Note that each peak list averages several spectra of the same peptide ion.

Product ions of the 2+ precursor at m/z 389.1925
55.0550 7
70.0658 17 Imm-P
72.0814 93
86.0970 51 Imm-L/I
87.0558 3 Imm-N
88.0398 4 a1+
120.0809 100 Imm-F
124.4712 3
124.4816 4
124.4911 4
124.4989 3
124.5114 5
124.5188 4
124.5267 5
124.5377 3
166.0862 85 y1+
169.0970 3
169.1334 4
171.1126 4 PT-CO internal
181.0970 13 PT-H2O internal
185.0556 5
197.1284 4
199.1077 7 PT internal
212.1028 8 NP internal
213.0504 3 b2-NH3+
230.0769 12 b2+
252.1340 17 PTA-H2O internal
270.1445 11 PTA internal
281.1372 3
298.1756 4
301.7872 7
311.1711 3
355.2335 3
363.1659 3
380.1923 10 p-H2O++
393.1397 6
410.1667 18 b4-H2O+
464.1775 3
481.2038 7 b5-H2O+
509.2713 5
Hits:
#1 DNPTALF	probable, 90%
PTMs: none | Theoretical neutral mass: 776.3705 Da | Explained intensity: 67% | Organism: Escherichia coli

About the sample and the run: Species: Escherichia coli. Fragmented using HCD.